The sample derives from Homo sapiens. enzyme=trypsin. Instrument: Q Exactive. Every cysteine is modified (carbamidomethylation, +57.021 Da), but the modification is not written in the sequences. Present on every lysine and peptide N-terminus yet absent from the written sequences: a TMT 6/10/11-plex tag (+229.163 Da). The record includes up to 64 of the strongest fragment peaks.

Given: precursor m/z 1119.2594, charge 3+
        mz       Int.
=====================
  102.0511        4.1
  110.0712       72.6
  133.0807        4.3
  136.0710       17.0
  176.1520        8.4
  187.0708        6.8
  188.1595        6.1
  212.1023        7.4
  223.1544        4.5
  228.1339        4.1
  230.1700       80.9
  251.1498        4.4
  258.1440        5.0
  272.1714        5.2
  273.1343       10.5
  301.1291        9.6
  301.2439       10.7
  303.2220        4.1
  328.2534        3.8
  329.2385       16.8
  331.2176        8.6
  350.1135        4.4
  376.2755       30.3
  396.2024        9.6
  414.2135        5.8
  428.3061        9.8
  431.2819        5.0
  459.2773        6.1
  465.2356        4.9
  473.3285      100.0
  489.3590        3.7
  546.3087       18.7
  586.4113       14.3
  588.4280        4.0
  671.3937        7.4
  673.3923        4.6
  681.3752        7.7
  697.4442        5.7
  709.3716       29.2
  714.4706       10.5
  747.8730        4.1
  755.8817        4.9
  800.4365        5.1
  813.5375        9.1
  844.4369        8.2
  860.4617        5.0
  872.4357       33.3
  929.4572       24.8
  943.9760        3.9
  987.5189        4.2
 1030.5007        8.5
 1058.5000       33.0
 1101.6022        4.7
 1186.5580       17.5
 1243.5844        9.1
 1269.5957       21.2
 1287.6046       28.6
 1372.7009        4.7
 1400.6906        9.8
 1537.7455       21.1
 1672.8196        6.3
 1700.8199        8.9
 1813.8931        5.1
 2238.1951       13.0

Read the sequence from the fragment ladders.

The precursor sits at m/z 1119.2594 with charge 3+, so the neutral mass is 3354.756 Da.

Reading from the C-terminal end, the y series starts at water plus a proton (19.018):
y1 376.2755: +357.2577 = K(+229.16)
y2 473.3285: +97.0530 = P
y3 586.4113: +113.0828 = L/I
y4 714.4706: +128.0593 = Q
y5 813.5375: +99.0669 = V
The last y ion falls 2542.23 short of MH+, which corresponds to a stretch that the mass alone does not identify

The b series is read from the N-terminus and starts from a proton (1.007):
b1 331.2176: +330.2103 = T with the terminal +229.16
b? 459.2773: +128.0597 = perhaps Q, or A + G (order unknown)
b? 546.3087: +87.0314 = S
b? 709.3716: +163.0629 = Y
b? 872.4357: +163.0641 = Y
b? 929.4572: +57.0215 = G
b? 1058.5000: +129.0428 = E
b? 1186.5580: +128.0580 = Q
b? 1287.6046: +101.0466 = T
b? 1400.6906: +113.0860 = L/I
b? 1537.7455: +137.0549 = H
b? 1700.8199: +163.0744 = Y
b? 1813.8931: +113.0732 = L/I

Given the precursor mass, the b ion at 1813.8931 and the y ion at 813.5375 break bonds that are 729.34 apart: a stretch that the mass alone does not identify

Partial sequence: T{128.0597}SYYGEQTLHYL{729.34}VQLPK. Read L as L or I.

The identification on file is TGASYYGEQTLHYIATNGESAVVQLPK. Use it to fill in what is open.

- GA: calculated 128.059, observed 128.0597
- ATNGESAV: calculated 729.329, observed 729.34
Whole peptide: calculated 3354.750 Da, measured 3354.756.

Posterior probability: 99%
Ions assigned: 110.0712 -> imm(H), 187.0708 -> int. GE, 223.1544 -> int. LH-CO, 228.1339 -> int. VQ, 230.1700 -> cleaved tag, 251.1498 -> int. LH, 258.1440 -> int. SAV, 273.1343 -> int. HY-CO, 301.1291 -> int. HY, 303.2220 -> a1, 331.2176 -> b1, 376.2755 -> y1, 414.2135 -> int. LHY, 431.2819 -> a3, 459.2773 -> b3, 473.3285 -> y2, 546.3087 -> b4, 586.4113 -> y3, 681.3752 -> a5, 697.4442 -> y4-NH3, 709.3716 -> b5, 714.4706 -> y4, 813.5375 -> y5, 844.4369 -> a6, 872.4357 -> b6, 929.4572 -> b7, 1030.5007 -> a8, 1058.5000 -> b8, 1186.5580 -> b9, 1269.5957 -> b10-H2O, 1287.6046 -> b10, 1372.7009 -> a11, 1400.6906 -> b11, 1537.7455 -> b12, 1672.8196 -> a13, 1700.8199 -> b13, 1813.8931 -> b14